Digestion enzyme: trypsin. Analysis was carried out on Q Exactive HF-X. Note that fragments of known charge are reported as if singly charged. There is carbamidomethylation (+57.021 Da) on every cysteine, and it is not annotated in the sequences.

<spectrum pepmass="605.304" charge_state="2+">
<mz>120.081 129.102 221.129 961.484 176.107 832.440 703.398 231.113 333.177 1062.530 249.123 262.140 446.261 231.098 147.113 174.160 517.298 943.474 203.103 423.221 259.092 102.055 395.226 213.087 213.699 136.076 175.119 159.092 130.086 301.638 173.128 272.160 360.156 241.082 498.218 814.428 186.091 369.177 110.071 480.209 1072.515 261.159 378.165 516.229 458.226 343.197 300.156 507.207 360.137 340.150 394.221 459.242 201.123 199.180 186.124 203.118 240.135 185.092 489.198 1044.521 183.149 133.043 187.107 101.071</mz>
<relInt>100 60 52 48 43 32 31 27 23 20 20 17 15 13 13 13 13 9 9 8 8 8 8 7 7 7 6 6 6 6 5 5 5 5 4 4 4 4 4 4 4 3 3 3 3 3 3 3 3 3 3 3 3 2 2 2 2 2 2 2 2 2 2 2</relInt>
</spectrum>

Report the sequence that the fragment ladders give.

The precursor is at m/z 605.304, its charge is 2+, and its neutral mass is 1208.593 Da.

y ladder from the C-terminus, baseline water + proton = 19.018:
y1 147.113: +128.095 = K
y2 262.140: +115.027 = D
y3 333.177: +71.037 = A
y4 446.261: +113.084 = L/I
y5 517.298: +71.037 = A
y7 703.398: +186.100 = a gap consistent with S + V
y8 832.440: +129.042 = E
y9 961.484: +129.044 = E
y10 1062.530: +101.046 = T
End of the y ladder to MH+: 147.07 = F

b series, N-terminal residue first, counted from a proton (1.007):
b2 249.123: +248.116 = a gap consistent with F + T
b3 378.165: +129.042 = E
b4 507.207: +129.042 = E

Combined: FTEE{186.100}ALADK. These steps give only the mass of each gap. Any L could be I.

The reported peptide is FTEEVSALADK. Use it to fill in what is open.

The gap of 186.100 is VS, calculated 186.100.
Calculated mass 1208.592 Da; observed 1208.593 Da.

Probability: 0.99
Annotated peaks: 147.113 y(1), 262.140 y(2), 333.177 y(3), 446.261 y(4), 517.298 y(5), 703.398 y(7), 832.440 y(8), 961.484 y(9), 1062.530 y(10), 249.123 b(2), 378.165 b(3), 507.207 b(4), 129.102 y(1)-H2O, 130.086 y(1)-NH3, 343.197 y(7)-H2O 2+, 814.428 y(8)-H2O, 943.474 y(9)-H2O, 1044.521 y(10)-H2O, 231.113 b(2)-H2O, 360.156 b(3)-H2O, 489.198 b(4)-H2O, 221.129 a(2), 187.107 internal-VS, 203.103 internal-TE-CO, 213.087 internal-TE-H2O, 231.098 internal-TE, 241.082 internal-EE-H2O, 259.092 internal-EE, 272.160 internal-SAL, 300.156 internal-LAD, 360.137 internal-TEE, 102.055 immonium E, 120.081 immonium F